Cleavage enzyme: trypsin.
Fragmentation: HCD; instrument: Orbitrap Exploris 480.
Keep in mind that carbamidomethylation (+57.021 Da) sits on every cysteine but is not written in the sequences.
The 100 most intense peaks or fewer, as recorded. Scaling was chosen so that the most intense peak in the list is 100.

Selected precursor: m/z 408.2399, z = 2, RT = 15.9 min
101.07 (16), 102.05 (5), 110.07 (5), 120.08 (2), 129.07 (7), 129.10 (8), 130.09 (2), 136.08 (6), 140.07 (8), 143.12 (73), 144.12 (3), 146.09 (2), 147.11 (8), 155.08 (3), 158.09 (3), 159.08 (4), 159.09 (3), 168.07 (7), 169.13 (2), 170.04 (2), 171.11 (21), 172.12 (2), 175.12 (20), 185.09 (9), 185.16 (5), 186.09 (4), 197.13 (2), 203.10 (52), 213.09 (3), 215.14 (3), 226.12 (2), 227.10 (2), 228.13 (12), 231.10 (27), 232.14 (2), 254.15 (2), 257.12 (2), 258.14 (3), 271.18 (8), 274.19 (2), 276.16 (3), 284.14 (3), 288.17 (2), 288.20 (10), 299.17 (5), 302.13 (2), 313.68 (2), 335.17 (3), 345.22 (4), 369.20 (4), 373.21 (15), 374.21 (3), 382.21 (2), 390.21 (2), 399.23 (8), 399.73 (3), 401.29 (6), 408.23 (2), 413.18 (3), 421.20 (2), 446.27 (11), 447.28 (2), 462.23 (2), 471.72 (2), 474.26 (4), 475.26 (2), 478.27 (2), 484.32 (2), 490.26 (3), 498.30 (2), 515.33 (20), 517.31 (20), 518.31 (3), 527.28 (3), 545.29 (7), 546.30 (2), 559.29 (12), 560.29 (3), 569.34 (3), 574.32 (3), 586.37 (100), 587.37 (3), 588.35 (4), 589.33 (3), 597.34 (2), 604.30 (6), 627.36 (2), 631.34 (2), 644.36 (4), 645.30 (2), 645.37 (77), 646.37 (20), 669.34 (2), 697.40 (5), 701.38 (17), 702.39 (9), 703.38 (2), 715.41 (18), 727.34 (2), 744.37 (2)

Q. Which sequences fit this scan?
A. {"GIGAATAVR": "85%", "GLGAATAVR": "10%"}
Mass alone cannot separate the I and L versions.

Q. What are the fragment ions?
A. y7 at 645.37, a2 at 143.12, b2 at 171.11, y5 at 517.31, y7 iso1 at 646.37, y1 at 175.12, b3 at 228.13, y4 at 446.27, a4 at 271.18, prec-18(2+) at 399.23, b4 at 299.17, y6 at 588.35, y3 at 345.22, a2 iso1 at 144.12, y5 iso1 at 518.31, prec-18(2+) iso1 at 399.73, y1-17 at 158.09, y7-18 at 627.36, b2 iso1 at 172.12, y4 iso1 at 447.28, y2 at 274.19

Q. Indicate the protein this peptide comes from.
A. 3-oxoacyl-ACP reductase (ScoT_58330, A0AA37C451, Streptomyces albidoflavus), residues 17 to 25 (shared; other genes: 3).

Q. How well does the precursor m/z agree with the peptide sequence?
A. We calculate m/z 408.2403, so the error is -1.0 ppm.